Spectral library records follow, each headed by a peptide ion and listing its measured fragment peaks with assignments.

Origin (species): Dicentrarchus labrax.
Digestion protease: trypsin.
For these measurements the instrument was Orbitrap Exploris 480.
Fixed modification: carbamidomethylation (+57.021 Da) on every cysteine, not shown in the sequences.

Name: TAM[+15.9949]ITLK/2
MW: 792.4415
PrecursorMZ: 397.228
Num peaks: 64
120.081 28
129.102 55 y1-18
130.050 4
130.086 20 y1-17
136.075 100
141.102 5
145.061 4
145.097 25 a2
147.113 31 y1
155.081 18 b2-18
165.102 4
169.098 7
173.092 9 b2
175.119 11
182.129 6
183.113 8
187.107 8
199.071 6
199.181 12
200.140 5
210.124 5
215.102 6
223.108 8
230.114 25
243.146 7
246.181 19
252.108 10
261.157 7
265.634 7
270.147 4
283.143 10
284.173 4
289.162 10
303.178 9
341.148 11
356.228 8
357.214 9
361.245 5 y3
369.186 6
374.219 8
381.183 6
386.519 5
388.725 6
394.209 6
412.219 26
417.212 4
440.213 29
461.247 10
474.325 5 y4
475.287 35
480.277 5
557.367 10 y5-64
575.280 6
576.275 22
577.318 15
588.372 10
603.276 16
621.365 10 y5
628.406 6 y6-64
692.399 8 y6
704.362 4
733.426 5
736.306 8
751.426 5
Reliability: 99%